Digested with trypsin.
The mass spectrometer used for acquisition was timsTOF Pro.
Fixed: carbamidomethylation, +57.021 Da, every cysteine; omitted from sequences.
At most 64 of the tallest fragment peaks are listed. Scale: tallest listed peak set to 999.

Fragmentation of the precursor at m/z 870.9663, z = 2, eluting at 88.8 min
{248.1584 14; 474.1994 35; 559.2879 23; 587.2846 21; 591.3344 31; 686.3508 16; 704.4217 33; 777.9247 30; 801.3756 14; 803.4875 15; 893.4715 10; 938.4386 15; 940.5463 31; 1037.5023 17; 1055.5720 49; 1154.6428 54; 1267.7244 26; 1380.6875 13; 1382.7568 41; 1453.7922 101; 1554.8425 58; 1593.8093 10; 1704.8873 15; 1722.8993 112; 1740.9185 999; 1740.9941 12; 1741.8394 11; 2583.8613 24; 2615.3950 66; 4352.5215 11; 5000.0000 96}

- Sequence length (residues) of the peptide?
  15 amino acid residues.

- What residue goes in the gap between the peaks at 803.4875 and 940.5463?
  A gap of 137.0588 fits histidine (H), residue mass 137.0589.

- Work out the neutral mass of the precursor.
  Subtract 1.00728 from the m/z and multiply the result by 2: 1739.918 Da.

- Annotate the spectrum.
  1740.9185 = precursor, 1453.7922 = y13, 1554.8425 = y14, 1154.6428 = y10, 1055.5720 = y9, 1382.7568 = y12, 474.1994 = b4, 704.4217 = y6, 940.5463 = y8, 591.3344 = y5, 777.9247 = y14++, 1267.7244 = y11, 559.2879 = a5, 587.2846 = b5, 1037.5023 = b9, 686.3508 = b6, 803.4875 = y7, 938.4386 = b8, 248.1584 = y2, 801.3756 = b7, 1380.6875 = b12

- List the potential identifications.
  WTADIVDHVLTELTK
Chance of being right: 99%

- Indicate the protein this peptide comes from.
  Dynein light chain Tctex-type 1 (EDS130_LOCUS2355, A0A813PB68, Adineta ricciae), residues 38 to 52 (other genes whose proteins hold it: 2).